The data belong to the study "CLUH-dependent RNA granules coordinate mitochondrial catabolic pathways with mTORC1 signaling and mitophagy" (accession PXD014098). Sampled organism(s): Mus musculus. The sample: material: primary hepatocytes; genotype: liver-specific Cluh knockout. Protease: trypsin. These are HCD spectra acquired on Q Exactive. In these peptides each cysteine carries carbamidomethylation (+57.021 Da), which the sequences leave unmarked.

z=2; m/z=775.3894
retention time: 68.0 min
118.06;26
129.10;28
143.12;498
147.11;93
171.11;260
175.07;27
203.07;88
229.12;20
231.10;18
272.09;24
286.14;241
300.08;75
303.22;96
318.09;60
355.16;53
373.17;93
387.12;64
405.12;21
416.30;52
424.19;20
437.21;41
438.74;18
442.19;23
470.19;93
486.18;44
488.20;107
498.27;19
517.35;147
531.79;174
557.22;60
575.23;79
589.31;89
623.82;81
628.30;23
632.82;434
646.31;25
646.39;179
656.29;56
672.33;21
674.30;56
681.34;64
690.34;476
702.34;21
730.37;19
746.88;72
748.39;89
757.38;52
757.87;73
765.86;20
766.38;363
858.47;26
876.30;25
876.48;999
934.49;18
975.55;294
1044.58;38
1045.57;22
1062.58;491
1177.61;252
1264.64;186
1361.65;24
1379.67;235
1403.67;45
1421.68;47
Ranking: {"GLN[Deamidated]SDSVTEETLRK": "very high, 99%"}
Modified residues: deamidation on N3
Molecular formula: C63H108N18O27
Calculated monoisotopic mass: 1548.7631 Da
Precursor mass error: +0.7 ppm
Bonds covered: 12 of 13
From protein: Carbamoyl-phosphate synthase [ammonia], mitochondrial (Cps1, Q8C196)
Residues: 893-906
Taxon: Mus musculus
Neutral mass: 1548.764 Da
Peak annotations:
  129.10 y1-H2O
  143.12 a2
  147.11 y1
  171.11 b2
  175.07 internal-N[Deamidated]S-CO
  203.07 internal-N[Deamidated]S
  229.12 internal-LN[Deamidated]
  231.10 internal-TE
  286.14 b3
  300.08 internal-N[Deamidated]SD-H2O
  303.22 y2
  318.09 internal-N[Deamidated]SD
  355.16 b4-H2O
  373.17 b4
  405.12 internal-N[Deamidated]SDS
  416.30 y3
  438.74 y7²⁺
  470.19 b5-H2O
  488.20 b5
  517.35 y4
  531.79 y9²⁺
  557.22 b6-H2O
  575.23 b6
  589.31 y10²⁺
  623.82 y11-H2O²⁺
  632.82 y11²⁺
  646.31 a7
  646.39 y5
  656.29 b7-H2O
  674.30 b7
  681.34 y12-H2O²⁺
  690.34 y12²⁺
  702.34 b13²⁺
  746.88 y13²⁺
  766.38 precursor-H2O²⁺
  858.47 y7-H2O
  876.48 y7
  975.55 y8
  1044.58 y9-H2O
  1062.58 y9
  1177.61 y10
  1264.64 y11
  1361.65 y12-H2O
  1379.67 y12
  1403.67 b13